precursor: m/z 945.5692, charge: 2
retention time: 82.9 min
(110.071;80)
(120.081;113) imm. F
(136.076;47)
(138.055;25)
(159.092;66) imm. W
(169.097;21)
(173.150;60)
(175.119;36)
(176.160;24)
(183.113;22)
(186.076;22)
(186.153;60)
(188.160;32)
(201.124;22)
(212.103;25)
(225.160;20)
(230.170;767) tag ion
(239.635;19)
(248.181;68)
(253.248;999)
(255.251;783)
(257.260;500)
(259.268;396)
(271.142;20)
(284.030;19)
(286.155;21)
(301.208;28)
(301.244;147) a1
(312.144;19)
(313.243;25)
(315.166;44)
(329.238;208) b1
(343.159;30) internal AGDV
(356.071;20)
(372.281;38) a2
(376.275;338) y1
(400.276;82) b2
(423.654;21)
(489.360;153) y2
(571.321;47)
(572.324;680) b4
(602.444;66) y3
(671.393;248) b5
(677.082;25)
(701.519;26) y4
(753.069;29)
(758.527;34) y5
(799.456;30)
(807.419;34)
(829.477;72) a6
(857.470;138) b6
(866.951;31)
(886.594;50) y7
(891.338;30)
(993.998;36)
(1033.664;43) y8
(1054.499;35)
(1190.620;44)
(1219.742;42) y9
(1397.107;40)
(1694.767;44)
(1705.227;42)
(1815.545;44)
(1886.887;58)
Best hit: [TMT6plex]-VAGDVWFGAGVILK[TMT6plex] - 99%
Elemental formula: C85[13C]8H146N18[15N]2O21 | Monoisotopic mass: 1889.1181 Da | Explained intensity: 45% | Source protein: UTP--glucose-1-phosphate uridylyltransferase (KIW84_021447, A0A9D4Y9Y0) | Taxon: Pisum sativum | Observed mass: 1889.124 Da

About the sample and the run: The biological material was derived from Lathyrus oleraceus subsp. oleraceus. The sample: material: seed protein isolate. Proteins were digested with trypsin. The data come from Q Exactive.